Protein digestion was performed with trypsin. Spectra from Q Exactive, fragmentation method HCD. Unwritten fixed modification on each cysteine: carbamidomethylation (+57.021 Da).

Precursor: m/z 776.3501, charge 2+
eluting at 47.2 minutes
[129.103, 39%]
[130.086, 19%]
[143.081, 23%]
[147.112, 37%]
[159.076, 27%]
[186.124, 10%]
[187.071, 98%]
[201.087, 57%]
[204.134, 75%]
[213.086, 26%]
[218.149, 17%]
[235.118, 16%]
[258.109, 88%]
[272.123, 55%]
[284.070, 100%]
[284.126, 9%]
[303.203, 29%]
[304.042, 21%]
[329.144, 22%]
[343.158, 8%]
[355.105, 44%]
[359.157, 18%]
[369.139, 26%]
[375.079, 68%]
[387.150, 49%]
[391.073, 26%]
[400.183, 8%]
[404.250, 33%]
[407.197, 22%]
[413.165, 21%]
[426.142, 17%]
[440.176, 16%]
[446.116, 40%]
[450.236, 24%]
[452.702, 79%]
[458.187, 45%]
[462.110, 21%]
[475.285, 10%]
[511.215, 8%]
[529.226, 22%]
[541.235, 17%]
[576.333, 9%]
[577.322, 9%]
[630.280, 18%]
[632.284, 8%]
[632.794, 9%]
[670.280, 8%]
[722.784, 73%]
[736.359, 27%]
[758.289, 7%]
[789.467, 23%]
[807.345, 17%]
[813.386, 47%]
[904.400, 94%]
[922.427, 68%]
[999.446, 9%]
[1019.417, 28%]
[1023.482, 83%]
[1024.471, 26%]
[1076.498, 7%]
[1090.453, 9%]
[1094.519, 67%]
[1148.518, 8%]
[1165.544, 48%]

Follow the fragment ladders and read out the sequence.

The precursor sits at m/z 776.3501 with charge 2+, so the neutral mass is 1550.686 Da.

y series, reading in from the C-terminus, initial value water plus a proton (19.018):
y1 147.112: +128.094 = K
y2 204.134: +57.022 = G
y3 303.203: +99.069 = V
y4 404.250: +101.047 = T
y5 475.285: +71.035 = A
y6 576.333: +101.048 = T
y7 736.359: +160.026 = C(+57.02)
y 922.427: +186.068 = possibly W, or A + D, or E + G
y 1023.482: +101.055 = T
y 1094.519: +71.037 = A
y 1165.544: +71.025 = A
The whole peptide (MH+) lies 386.15 above the last y ion, matching a gap that this step does not resolve

Starting from a proton (1.007), the b series reads from the N-terminus:
b 187.071: +186.064 = possibly W, or A + D, or E + G
b 258.109: +71.038 = A
b 387.150: +129.041 = E
b 458.187: +71.037 = A
b 529.226: +71.039 = A
b 630.280: +101.054 = T

Reading, N- to C-terminus: <gap 186.064>AEAAT<gap 186.068>CTATVGK (unresolved stretches are given as masses).

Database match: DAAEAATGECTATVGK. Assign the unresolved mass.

186.064: DA, 186.064 by calculation
186.068: GE, 186.064 by calculation
The whole peptide comes to 1550.688 Da, against 1550.686 measured.

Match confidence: secure, 99%
Fragment ions: 147.112 = y(1)+, 204.134 = y(2)+, 303.203 = y(3)+, 404.250 = y(4)+, 475.285 = y(5)+, 576.333 = y(6)+, 736.359 = y(7)+, 922.427 = y(9)+, 1023.482 = y(10)+, 1094.519 = y(11)+, 1165.544 = y(12)+, 187.071 = b(2)+, 258.109 = b(3)+, 387.150 = b(4)+, 458.187 = b(5)+, 529.226 = b(6)+, 630.280 = b(7)+, 129.103 = y(1)-H2O+, 130.086 = y(1)-NH3+, 186.124 = y(2)-H2O+, 1076.498 = y(11)-H2O+, 1148.518 = y(12)-NH3+, 369.139 = b(4)-H2O+, 440.176 = b(5)-H2O+, 511.215 = b(6)-H2O+, 159.076 = a(2)+, 359.157 = a(4)+, 143.081 = internal-AA, 201.087 = internal-AE, 272.123 = internal-AAE, 343.158 = internal-AAEA